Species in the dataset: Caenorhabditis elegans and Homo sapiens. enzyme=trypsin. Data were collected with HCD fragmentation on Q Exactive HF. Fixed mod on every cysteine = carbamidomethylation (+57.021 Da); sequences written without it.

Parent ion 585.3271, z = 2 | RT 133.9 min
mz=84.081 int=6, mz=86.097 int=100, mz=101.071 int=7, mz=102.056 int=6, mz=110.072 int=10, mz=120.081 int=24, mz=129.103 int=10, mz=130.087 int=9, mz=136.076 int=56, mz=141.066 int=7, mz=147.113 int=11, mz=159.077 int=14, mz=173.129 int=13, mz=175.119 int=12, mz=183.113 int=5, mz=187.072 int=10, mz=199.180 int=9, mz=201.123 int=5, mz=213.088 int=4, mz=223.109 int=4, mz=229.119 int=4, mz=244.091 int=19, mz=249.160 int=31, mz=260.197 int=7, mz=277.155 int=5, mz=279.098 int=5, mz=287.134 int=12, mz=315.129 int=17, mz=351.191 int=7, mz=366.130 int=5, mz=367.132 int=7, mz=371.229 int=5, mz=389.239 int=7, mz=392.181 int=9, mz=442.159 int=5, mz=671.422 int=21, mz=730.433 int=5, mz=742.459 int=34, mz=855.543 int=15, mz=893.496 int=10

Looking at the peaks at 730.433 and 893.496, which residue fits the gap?
For a gap of 163.063, the match is tyrosine (Y), with residue mass 163.063.

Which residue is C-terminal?
Lysine, written K.

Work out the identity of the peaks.
147.113 = y1, 260.197 = y2, 389.239 = y3, 730.433 = y6, 893.496 = y7, 277.155 = b2, 129.103 = y1-H2O, 130.087 = y1-NH3, 371.229 = y3-H2O, 249.160 = a2, 201.123 = internal-DL-CO, 229.119 = internal-DL, 279.098 = internal-YD, 392.181 = internal-YDL, 442.159 = internal-YYD, 84.081 = Imm-K-NH3, 86.097 = Imm-L/I, 102.056 = Imm-E, 136.076 = Imm-Y

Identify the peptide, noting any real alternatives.
- IYYDLIELK (99%)